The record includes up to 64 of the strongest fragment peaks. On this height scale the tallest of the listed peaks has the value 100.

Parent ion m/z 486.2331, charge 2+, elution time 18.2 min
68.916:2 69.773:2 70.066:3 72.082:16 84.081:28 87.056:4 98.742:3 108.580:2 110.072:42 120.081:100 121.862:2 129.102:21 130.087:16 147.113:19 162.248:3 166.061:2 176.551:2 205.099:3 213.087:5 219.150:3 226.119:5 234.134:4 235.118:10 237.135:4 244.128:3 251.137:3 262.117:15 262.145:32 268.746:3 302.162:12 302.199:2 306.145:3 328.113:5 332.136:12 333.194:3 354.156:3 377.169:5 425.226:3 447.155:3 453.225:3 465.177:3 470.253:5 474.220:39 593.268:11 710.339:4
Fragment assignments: {"y(1)": 147.113, "y(2)": 262.145, "y(3)": 377.169, "y(4)": 474.220, "y(5)++": 306.145, "b(3)": 262.117, "b(7)": 710.339, "y(1)-H2O": 129.102, "y(1)-NH3": 130.087, "y(2)-H2O": 244.128, "y(5)-H2O": 593.268, "a(2)": 87.056, "internal GF": 205.099, "internal PD": 213.087, "internal HP": 235.118, "internal VH": 237.135, "internal PDD": 328.113, "internal HPDD": 465.177, "imm. P": 70.066, "imm. V": 72.082, "imm. K-NH3": 84.081, "imm. H": 110.072, "imm. F": 120.081}
What it could be:
#1 GGFVHPDDK (0.99)
PTMs: none
Chemical formula: C43H62N12O14
Calculated monoisotopic mass: 970.4508 Da
Matched intensity: 83%
Backbone bonds with an ion: 6 of 8
Protein match: Late embryogenesis abundant protein 32 (ECP31, Q9LJ95)
Organism: Arabidopsis thaliana
Neutral mass: 970.452 Da
Order taken from the database: G1-F3

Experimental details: The sample is from Arabidopsis thaliana. Recorded for this sample: strain: Col-0; genotype: wild type; extract: heat-stable protein fraction. The enzyme used for digestion was trypsin. Tandem mass spectra were obtained on Q Exactive HF by means of HCD fragmentation.